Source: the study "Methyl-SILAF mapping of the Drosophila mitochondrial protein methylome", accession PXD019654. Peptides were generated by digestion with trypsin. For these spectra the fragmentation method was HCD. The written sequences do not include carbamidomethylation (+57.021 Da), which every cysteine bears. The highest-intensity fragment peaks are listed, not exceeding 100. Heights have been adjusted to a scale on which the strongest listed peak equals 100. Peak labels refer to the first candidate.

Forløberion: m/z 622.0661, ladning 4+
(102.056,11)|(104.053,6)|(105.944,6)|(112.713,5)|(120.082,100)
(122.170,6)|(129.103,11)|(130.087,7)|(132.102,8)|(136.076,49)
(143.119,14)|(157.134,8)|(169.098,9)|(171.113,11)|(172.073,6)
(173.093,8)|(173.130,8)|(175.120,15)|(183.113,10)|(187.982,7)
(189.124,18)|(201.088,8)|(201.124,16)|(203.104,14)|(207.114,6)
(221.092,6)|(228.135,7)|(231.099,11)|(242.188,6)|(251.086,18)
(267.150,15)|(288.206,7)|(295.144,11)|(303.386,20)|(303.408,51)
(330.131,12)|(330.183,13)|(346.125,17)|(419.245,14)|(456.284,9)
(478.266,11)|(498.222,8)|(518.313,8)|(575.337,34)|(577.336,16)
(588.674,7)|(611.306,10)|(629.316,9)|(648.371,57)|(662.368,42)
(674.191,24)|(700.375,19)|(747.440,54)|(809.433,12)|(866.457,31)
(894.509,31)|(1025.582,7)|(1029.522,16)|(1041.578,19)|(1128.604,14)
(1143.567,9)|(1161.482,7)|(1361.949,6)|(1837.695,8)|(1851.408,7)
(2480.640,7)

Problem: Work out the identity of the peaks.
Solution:
y1 +R	175.120
y2 +L	288.206
y3 +M	419.245
y4 +V	518.313
y5 +G	575.337
y6 +S	662.368
y7 +F	809.433
y8 +G	866.457
y10 +NY	1143.567
b2 +TE	231.099
b3 +D	346.125
b6 +IGI	629.316
b10	1029.522
b5-18	498.222
b6-18	611.306
a2	203.104
internal AEE	330.131
immonium E	102.056
immonium M	104.053
immonium F	120.082
immonium Y	136.076

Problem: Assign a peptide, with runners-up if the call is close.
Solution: TEDIGIVTAEEALNYGFSGVMLR 99%

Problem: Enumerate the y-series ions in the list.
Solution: y1, y2, y3, y4, y5, y6, y7, y8 and y10.